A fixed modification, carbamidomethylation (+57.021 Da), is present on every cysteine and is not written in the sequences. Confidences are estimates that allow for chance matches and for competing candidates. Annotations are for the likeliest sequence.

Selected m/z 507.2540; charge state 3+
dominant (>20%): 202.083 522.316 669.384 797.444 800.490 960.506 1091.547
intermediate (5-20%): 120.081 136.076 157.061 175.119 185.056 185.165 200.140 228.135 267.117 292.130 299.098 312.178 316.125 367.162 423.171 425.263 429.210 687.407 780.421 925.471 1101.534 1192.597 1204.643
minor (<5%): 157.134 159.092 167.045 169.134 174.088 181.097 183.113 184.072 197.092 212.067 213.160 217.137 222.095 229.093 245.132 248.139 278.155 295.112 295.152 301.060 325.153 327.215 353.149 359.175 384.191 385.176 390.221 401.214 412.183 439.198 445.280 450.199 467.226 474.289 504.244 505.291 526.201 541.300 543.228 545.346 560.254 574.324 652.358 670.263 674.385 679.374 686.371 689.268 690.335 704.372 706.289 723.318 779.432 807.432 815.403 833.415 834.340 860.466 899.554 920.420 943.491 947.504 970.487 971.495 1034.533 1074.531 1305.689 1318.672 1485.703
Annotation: 175.119 = y1 +R, 312.178 = y2 +H, 425.263 = y3 +L, 522.316 = y4 +P, 669.384 = y5 +F, 797.444 = y6 +Q, 960.506 = y7 +Y, 1091.547 = y8 +M, 1204.643 = y9 +I, 1318.672 = y10 +N, 202.083 = b2 +SN, 316.125 = b3 +N, 429.210 = b4 +I, 560.254 = b5 +M, 723.318 = b6 +Y, 295.152 = y2-17, 505.291 = y4-17, 652.358 = y5-17, 780.421 = y6-17, 1074.531 = y8-17, 184.072 = b2-18, 185.056 = b2-17, 299.098 = b3-17, 412.183 = b4-17, 543.228 = b5-17, 706.289 = b6-17, 834.340 = b7-17, 174.088 = a2, 401.214 = a4, 200.140 = int(NI-28), 217.137 = int(IM-28), 228.135 = int(NI), 229.093 = int(NN), 245.132 = int(IM), 267.117 = int(MY-28), 292.130 = int(YQ), 295.112 = int(MY), 359.175 = int(NIM), 423.171 = int(MYQ), 439.198 = int(YQF), 120.081 = imm(F), 136.076 = imm(Y)
Top candidate: SNNIMYQFPLHR 0.99
Modified residues: none; Molecular formula: C68H102N20O18S; Monoisotopic mass: 1518.7402 Da; Precursor error: +0.0 ppm; Intensity explained: 73%; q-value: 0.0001; Measured neutral mass: 1518.740 Da; Order not shown by the fragments: S1-N2

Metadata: Species listed for the study: Spodoptera frugiperda and Trichoplusia ni. Sample details: strain: High Five; material: cells; extract: tryptic peptides, high pH reversed-phase prefractionated; method: MaxQuant Andromeda peak list, HCD FTMS. The enzyme used for digestion was trypsin. The software merged each recognised isotope cluster into one peak at charge 1.